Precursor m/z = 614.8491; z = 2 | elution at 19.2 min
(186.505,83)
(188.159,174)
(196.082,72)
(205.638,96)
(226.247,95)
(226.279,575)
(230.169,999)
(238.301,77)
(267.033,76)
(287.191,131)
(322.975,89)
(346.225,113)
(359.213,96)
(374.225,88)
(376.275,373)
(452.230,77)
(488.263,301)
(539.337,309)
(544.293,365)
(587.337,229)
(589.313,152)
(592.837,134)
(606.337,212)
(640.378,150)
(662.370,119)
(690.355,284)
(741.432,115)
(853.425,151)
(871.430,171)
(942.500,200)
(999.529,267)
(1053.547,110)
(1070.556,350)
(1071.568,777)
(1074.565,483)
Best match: [TMT6plex]-GSNTTYK[TMT6plex], very high
Modifications: a TMT 6/10/11-plex tag on the N-terminus and a TMT 6/10/11-plex tag on K7
Error: -2.3 ppm
Explained intensity: 44%
Backbone bonds with an ion: 6 of 6
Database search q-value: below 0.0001
Protein match: Mth938 domain-containing protein (AAMDC, Q9H7C9)
Residues: 18-24
Taxon: Homo sapiens
Order taken from the database: none
Fragment annotation: tag ion = 230.169, b1 = 287.191, a2 = 346.225, b2 = 374.225, y1 = 376.275, b3 = 488.263, y2 = 539.337, b4 = 589.313, precursor-NH3²⁺ = 606.337, y3 = 640.378, b5 = 690.355, y4 = 741.432, b6 = 853.425, y6 = 942.500

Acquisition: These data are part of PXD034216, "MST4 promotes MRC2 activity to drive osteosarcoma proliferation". Taxonomy: Homo sapiens. Experimental condition: strain: SaOS-2; material: osteosarcoma cells; tmt mix: MST4 overexpression and empty vector control, three replicates each. Protein digestion was performed with trypsin. How were the spectra acquired? On Orbitrap Fusion, using HCD.